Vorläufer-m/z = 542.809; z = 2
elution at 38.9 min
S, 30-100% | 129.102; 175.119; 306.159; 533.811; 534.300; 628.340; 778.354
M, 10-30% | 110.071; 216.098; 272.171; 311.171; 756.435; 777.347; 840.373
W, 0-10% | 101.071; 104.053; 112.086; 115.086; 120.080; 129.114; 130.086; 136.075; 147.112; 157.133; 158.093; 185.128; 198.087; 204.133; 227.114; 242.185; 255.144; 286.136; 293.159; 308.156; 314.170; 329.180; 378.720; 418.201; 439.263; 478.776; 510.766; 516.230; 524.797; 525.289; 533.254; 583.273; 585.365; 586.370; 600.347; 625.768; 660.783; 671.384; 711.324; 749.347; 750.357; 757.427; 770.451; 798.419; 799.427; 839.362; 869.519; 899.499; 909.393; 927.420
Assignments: 628.340 (y(6)), 534.300 (parent-NH3++), 533.811 (parent-H2O++), 175.119 (y(1)), 306.159 (y(6)-NH3++), 756.435 (y(7)), 311.171 (b(3)-H2O), 216.098 (b(2)), 158.093 (y(1)-NH3), 869.519 (y(8)), 198.087 (b(2)-H2O), 329.180 (b(3)), 439.263 (b(4)-H2O), 112.086 (imm R-NH3), 242.185 (int(LK)), 378.720 (y(7)++), 129.114 (imm R), 418.201 (y(4)), 478.776 (y(9)++), 101.071 (a(1))
Best candidate: QSLKPLGGER
Reliability: confident
Modified residues: none
Chemical formula: C46H81N15O15
Calculated monoisotopic mass: 1083.6037 Da
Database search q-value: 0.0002
Residues whose order the peaks leave open: P5-L6, G7-E9
Probable co-eluting peptide: LAEVAAKEPR/2 at m/z 542.31, with 185.128 (b(2)), 272.171 (y(2)), 314.170 (b(3)), 600.347 (y(5)), 671.384 (y(6)), 770.451 (y(7)), 899.499 (y(8))

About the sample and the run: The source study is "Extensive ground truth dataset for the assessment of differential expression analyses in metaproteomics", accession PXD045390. The proteins were cleaved with trypsin. Instrument: Orbitrap Exploris 480; fragmentation: HCD.